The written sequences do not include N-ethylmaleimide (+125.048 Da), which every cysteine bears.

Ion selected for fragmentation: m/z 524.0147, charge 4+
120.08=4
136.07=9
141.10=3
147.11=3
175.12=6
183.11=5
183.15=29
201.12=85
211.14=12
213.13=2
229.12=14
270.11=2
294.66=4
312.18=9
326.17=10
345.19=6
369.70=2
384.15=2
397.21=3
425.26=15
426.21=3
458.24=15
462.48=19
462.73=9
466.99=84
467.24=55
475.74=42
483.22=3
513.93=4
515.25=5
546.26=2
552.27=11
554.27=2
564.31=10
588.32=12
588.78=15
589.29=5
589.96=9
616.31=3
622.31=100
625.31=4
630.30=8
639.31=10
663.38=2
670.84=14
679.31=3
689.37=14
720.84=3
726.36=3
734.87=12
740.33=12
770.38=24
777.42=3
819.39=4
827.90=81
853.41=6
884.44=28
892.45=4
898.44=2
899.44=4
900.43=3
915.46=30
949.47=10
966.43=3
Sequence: DLPLDAQGRPDPETYLHR
Est. probability: 99%
Runners-up: none
Modified residues: none
Molecular formula: C91H141N27O30
Monoisotopic mass: 2092.0338 Da
Error: -1.9 ppm
Explained intensity: 78%
Specificity: one end was not made by the enzyme
Order not fixed by the main ion series: D1-L2, G8-D11, P12-E13
Fragment matches:
120.08=4 "?"
136.07=9 "imm. Y"
141.10=3 "?"
147.11=3 "?"
175.12=6 "y1"
183.11=5 "?"
183.15=29 "int(LP-CO)"
201.12=85 "a2"
211.14=12 "int(LP)"
213.13=2 "y3(2+)"
229.12=14 "b2"
270.11=2 "?"
294.66=4 "y4(2+)"
312.18=9 "y2"
326.17=10 "b3"
345.19=6 "y5(2+)"
369.70=2 "?"
384.15=2 "?"
397.21=3 "int(PLDA)"
425.26=15 "y3"
426.21=3 "int(GRPD)"
458.24=15 "y7(2+)"
462.48=19 "?"
462.73=9 "?"
466.99=84 "y16(4+)"
467.24=55 "y16(4+) M+1"
475.74=42 "?"
483.22=3 "?"
513.93=4 "y13(3+)"
515.25=5 "?"
546.26=2 "?"
552.27=11 "y14(3+)"
554.27=2 "?"
564.31=10 "?"
588.32=12 "y4"
588.78=15 "?"
589.29=5 "?"
589.96=9 "y15(3+)"
616.31=3 "?"
622.31=100 "y16(3+)"
625.31=4 "?"
630.30=8 "?"
639.31=10 "?"
663.38=2 "?"
670.84=14 "y11(2+)"
679.31=3 "?"
689.37=14 "y5"
720.84=3 "?"
726.36=3 "y12-NH3(2+)"
734.87=12 "y12(2+)"
740.33=12 "?"
770.38=24 "y13(2+)"
777.42=3 "?"
819.39=4 "y14-NH3(2+)"
827.90=81 "y14(2+)"
853.41=6 "?"
884.44=28 "y15(2+)"
892.45=4 "?"
898.44=2 "y7-NH3"
899.44=4 "?"
900.43=3 "?"
915.46=30 "y7"
949.47=10 "b9-NH3"
966.43=3 "?"

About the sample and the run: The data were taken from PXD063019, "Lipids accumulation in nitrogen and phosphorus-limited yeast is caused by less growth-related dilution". Species listed for the study: Yarrowia lipolytica and Rhodotorula toruloides. Sample details: strain: IFO0880; material: cells; method: label-free data-dependent acquisition, Orbitrap Fusion Lumos. The digest was prepared with trypsin. Fragmentation by HCD.